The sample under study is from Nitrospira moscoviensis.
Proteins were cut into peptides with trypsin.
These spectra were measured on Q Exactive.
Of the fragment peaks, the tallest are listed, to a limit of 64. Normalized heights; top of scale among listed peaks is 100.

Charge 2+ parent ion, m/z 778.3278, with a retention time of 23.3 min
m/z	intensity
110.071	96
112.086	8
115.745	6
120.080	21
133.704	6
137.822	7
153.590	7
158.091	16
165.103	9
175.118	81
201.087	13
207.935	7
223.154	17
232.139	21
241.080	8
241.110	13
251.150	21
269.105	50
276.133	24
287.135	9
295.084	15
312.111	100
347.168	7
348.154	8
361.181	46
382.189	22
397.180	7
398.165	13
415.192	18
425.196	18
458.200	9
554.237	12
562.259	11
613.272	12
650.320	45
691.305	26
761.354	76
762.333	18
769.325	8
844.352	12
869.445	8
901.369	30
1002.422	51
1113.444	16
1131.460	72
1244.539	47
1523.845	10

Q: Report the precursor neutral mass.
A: (m/z − 1.00728) × 2 = 1554.641 Da.

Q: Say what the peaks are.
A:
312.11: b2+
110.07: Imm-H
175.12: y1+
1131.46: y11+
1002.42: y10+
1244.54: y12+
361.18: y3+
901.37: y9+
691.31: y13++
251.15: int(HL)
232.14: y2+
425.20: b3+
223.15: int(HL-CO)
158.09: y1-NH3+
1113.44: y11-H2O+
554.24: b4+
844.35: y8+
613.27: y5+
458.20: y4-H2O+
112.09: Imm-R-NH3
769.33: b7+

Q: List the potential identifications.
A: (+43.01)-MHLETGGSSHDEGR
Posterior probability: 90%

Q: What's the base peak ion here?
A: At m/z 312.111 the ion is b2+, which denotes the first 2 residues (MH), charge 1+.